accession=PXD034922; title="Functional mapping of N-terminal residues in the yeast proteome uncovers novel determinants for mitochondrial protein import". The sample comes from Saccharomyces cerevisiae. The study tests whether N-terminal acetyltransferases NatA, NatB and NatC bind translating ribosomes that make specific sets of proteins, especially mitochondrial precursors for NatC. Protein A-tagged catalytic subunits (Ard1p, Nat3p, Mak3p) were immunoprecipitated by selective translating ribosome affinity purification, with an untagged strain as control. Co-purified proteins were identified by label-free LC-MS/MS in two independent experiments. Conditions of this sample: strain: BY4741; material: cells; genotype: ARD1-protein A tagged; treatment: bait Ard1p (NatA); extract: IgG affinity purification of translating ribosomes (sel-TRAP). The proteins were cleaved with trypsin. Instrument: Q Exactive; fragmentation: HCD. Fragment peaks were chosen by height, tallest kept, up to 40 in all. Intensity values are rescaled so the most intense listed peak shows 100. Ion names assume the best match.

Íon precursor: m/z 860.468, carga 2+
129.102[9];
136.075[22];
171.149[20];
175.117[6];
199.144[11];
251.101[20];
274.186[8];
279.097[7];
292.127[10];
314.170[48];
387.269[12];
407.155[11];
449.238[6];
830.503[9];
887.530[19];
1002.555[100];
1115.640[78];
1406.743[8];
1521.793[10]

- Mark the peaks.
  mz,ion
175.117,y1
274.186,y2
387.269,y3
830.503,y7
887.530,y8
1002.555,y9
1115.640,y10
1406.743,y12
1521.793,y13
199.144,b2
314.170,b3
171.149,a2
251.101,internal DY-CO
279.097,internal DY
292.127,internal YQ
407.155,internal DYQ
136.075,imm(Y)

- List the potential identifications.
  VVDYQLN(+0.98)GTQTLLVR, very strong, 99%

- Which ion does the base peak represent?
  m/z 1002.555 is due to y9, that is, the last 9 residues (NGTQTLLVR), charge 1+.

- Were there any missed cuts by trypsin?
  None present.

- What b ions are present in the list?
  b2 and b3.

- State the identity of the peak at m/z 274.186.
  Peak at m/z 274.186, assigned y2: the last 2 residues (VR), charge 1+.